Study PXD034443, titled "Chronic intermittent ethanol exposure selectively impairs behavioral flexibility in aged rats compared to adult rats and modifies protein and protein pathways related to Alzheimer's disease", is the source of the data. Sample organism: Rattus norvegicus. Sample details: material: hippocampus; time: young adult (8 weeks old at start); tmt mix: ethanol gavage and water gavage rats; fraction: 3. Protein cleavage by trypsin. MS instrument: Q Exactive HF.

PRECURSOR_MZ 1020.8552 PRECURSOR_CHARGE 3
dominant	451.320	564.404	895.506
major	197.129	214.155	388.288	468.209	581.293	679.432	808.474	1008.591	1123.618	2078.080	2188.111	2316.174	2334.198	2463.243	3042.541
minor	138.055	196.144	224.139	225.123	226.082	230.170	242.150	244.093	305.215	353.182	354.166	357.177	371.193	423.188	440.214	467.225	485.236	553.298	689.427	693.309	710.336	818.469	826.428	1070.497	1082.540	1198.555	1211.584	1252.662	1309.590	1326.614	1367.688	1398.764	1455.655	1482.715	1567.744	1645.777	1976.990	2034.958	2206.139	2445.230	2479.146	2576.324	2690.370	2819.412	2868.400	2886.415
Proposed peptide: QLENLEQQK(tmtpro)YDDEDISEDIK(tmtpro)
Chance of being right: 99%
Other possibilities: none found
Formula: C119[13C]14H212N28[15N]4O49 | Calculated monoisotopic mass: 3059.5432 Da | Mass error: +0.2 ppm | Matched intensity: 78% | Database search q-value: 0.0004 | Species: Rattus norvegicus | Precursor neutral mass: 3059.544 Da
Assigned peaks:
- a2, 214.155
- b2-H2O, 224.139
- b2-NH3, 225.123
- internal-EN-H2O, 226.082
- b2, 242.150
- internal-EN, 244.093
- whole tag, 305.215
- b3-H2O, 353.182
- b3-NH3, 354.166
- internal-LEN, 357.177
- b3, 371.193
- y1, 451.320
- b4-H2O, 467.225
- b4-NH3, 468.209
- b4, 485.236
- y2, 564.404
- b5-NH3, 581.293
- y3, 679.432
- internal-QQK(tmtpro), 689.427
- b6-NH3, 710.336
- y4, 808.474
- internal-EQQK(tmtpro), 818.469
- internal-K(tmtpro)YDD, 826.428
- y5, 895.506
- y6, 1008.591
- y7, 1123.618
- y8, 1252.662
- y9, 1367.688
- b9-NH3, 1398.764
- y10, 1482.715
- y11, 1645.777
- b14-H2O, 2034.958
- y12, 2078.080
- y13-H2O, 2188.111
- y13, 2206.139
- y14-H2O, 2316.174
- y14, 2334.198
- y15-H2O, 2445.230
- y15, 2463.243
- b18-H2O, 2479.146
- y16, 2576.324
- y17, 2690.370
- y18, 2819.412